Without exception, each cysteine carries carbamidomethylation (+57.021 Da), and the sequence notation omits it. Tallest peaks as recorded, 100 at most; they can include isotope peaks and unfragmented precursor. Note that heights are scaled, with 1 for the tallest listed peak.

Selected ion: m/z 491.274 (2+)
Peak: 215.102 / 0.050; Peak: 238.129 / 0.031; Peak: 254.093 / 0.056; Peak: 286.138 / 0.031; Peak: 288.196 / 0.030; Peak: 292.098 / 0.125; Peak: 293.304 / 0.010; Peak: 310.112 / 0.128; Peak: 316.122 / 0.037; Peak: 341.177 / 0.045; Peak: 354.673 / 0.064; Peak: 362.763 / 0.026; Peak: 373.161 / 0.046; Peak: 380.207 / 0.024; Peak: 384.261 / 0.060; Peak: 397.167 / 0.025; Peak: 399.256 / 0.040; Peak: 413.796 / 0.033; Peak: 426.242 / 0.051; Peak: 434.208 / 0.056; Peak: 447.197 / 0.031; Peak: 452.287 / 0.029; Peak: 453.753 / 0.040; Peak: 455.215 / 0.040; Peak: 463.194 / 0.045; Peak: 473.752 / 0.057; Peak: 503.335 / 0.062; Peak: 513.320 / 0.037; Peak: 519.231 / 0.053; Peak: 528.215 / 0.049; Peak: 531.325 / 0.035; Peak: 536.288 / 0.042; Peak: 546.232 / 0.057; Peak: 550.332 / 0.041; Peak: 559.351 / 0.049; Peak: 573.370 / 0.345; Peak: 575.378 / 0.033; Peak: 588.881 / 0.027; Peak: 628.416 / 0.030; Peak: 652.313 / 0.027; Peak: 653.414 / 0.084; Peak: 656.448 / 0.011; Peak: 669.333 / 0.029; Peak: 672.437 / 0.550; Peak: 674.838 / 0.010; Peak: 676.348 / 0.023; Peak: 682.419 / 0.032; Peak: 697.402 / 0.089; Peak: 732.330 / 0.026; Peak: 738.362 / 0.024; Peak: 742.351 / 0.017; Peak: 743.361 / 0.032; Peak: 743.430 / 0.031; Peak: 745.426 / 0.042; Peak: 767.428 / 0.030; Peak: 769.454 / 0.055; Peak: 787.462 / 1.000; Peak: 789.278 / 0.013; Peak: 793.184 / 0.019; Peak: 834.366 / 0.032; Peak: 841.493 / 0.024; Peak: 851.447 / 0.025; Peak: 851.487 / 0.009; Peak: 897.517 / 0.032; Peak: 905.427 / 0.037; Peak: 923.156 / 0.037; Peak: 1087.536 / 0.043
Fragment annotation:
573.370,y5
672.437,y6
787.462,y7
310.112,b3
384.261,y3-NH3
769.454,y7-H2O
453.753,y8-H2O++
292.098,b3-H2O
676.348,b7-H2O
215.102,int(DV)
286.138,int(DVA)
Peptide matches:
1) GHDVATLLR: low
Neutral mass: 980.533 Da

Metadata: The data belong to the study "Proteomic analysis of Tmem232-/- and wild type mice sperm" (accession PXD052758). The specimen is from Mus musculus. The sample: material: sperm from caudal epididymis; time: 8 weeks old; multiplexed genotypes: Tmem232 knockout and wild type. Peptides were generated by digestion with trypsin. Instrument | timsTOF Pro. Peaks come from MaxQuant's processed lists, in which most multiply charged fragments are given as 1+.